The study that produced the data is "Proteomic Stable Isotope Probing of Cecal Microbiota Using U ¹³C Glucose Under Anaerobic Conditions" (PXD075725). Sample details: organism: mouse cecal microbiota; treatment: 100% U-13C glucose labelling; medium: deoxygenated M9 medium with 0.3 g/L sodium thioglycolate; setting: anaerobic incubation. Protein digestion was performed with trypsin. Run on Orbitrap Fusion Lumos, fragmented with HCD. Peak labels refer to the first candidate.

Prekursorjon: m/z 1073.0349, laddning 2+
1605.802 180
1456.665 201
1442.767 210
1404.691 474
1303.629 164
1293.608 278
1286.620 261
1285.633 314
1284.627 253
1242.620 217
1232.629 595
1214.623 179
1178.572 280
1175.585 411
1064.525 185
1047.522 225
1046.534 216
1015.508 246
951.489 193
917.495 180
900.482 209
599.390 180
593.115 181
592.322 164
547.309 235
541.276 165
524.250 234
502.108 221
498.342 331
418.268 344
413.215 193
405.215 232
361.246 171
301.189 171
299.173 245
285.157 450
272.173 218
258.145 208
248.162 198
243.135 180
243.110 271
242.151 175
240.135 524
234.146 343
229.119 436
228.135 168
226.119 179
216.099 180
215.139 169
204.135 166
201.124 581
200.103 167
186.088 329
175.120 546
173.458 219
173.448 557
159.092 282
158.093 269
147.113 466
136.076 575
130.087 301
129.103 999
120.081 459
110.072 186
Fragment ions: 129.103 [y1-H2O] | 130.087 [y1-NH3] | 147.113 [y1] | 234.146 [y2] | 299.173 [b3] | 413.215 [b4] | 418.268 [y4] | 524.250 [b5-NH3] | 541.276 [b5] | 547.309 [y5] | 917.495 [y9] | 1046.534 [y10] | 1064.525 [parent-NH3++] | 1175.585 [y11] | 1285.633 [y12-H2O] | 1286.620 [y12-NH3] | 1303.629 [y12] | 1404.691 [y13]
Proposed peptide: LGQNQSITQEEADALEAISK 0.99
Mods: none
Formula: C89H149N25O36
Mass error: -2.1 ppm
Explained intensity: 31%
Bonds covered: 12 of 19
Measured neutral mass: 2144.055 Da